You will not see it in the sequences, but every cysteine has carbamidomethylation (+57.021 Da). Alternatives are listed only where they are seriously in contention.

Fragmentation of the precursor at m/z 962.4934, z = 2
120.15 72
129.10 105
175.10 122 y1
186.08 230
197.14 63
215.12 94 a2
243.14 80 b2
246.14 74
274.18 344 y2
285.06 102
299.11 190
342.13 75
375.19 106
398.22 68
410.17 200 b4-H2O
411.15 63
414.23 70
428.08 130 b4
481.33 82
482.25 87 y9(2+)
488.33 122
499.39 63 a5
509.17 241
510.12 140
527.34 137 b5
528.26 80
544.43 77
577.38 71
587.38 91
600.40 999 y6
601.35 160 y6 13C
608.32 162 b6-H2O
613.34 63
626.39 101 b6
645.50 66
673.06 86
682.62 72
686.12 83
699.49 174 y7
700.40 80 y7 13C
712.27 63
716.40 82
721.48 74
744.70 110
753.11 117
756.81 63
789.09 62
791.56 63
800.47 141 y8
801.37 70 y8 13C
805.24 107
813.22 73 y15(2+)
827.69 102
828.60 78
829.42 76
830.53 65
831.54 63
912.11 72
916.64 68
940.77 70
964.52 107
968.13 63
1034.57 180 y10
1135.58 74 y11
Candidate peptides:
#1 EIGQVVYTAYTVPGGDVR (confidence 99%)
Molecular formula: C86H134N22O28; Share of listed intensity explained: 46%; Backbone bonds with an ion: 13 of 17; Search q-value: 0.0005; Observed mass: 1922.972 Da; Stretches of unproven order: E1-I2, P13-D16

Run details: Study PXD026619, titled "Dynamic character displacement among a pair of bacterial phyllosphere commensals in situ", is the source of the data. The study covers Rhizobium sp. Leaf68 and Sphingomonas sp. Leaf257. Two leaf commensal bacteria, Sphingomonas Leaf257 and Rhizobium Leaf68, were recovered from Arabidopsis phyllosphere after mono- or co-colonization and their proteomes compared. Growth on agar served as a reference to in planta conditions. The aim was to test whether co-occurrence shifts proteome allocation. Cell pellets lysed in urea with sonication, reduced, alkylated, trypsin digested, C18 desalted; analysed by nanoUPLC on Orbitrap Fusion Tribrid, 3% ACN/0.1% FA resolubilization. Protease: trypsin. Tandem mass spectra were obtained on Orbitrap Fusion by means of HCD fragmentation. Fragment m/z values are accurate only to about 0.5.